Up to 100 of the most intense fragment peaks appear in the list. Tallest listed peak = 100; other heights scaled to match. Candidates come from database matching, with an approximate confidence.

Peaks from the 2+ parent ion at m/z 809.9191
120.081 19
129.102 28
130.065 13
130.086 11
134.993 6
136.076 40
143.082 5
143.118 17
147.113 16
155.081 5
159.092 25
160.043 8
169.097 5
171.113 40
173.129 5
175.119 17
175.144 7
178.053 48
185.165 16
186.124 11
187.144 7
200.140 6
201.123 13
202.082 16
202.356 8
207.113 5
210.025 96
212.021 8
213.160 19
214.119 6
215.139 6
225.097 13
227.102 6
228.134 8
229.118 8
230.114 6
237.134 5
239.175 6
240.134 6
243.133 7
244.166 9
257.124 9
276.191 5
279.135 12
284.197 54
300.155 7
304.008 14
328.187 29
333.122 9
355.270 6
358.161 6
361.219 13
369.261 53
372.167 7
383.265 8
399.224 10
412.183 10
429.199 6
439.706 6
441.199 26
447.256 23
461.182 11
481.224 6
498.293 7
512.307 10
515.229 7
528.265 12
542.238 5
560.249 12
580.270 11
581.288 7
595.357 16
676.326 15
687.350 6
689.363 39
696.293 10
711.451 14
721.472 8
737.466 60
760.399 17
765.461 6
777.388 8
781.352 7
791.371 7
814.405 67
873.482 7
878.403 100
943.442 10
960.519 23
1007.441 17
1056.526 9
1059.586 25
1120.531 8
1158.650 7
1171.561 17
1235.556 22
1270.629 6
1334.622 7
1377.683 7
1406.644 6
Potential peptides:
#1 SGGMQVVSLAPTCLQK | 90%
Molecular formula: C68H119N19O22S2; Intensity explained: 14%; Bond coverage: 9 of 15; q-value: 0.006; Protein: Astacin-like metalloendopeptidase (ASTL, Q6HA08); Residues: 160-175; Species: Homo sapiens; Order not shown by the fragments: S1-G3, P11-Q15
Matched peaks:
mz,ion
147.113,y1
689.363,y6
760.399,y7
873.482,y8
960.519,y9
1059.586,y10
1158.650,y11
202.082,b3
333.122,b4
461.182,b5
560.249,b6
129.102,y1-18
130.086,y1-17
542.238,b6-18
Probable second peptide in the scan: AVLVDLEPGTM[+15.9949]DSVR/2 at m/z 809.41, with b2 171.113, y1 175.119, b3 284.197, y3 361.219, b4 383.265, b5 498.293, y7 781.352, y8 878.403, y9 1007.441, y10 1120.531, y11 1235.556, y12 1334.622

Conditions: Species: Homo sapiens. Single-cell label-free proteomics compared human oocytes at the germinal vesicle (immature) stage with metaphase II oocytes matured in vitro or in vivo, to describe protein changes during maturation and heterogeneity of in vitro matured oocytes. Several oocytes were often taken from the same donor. Recorded for this sample: material: oocyte (single cell); time: germinal vesicle stage; treatment: none (immature). Digestion was done with trypsin. Instrument: Q Exactive HF; fragmentation: HCD.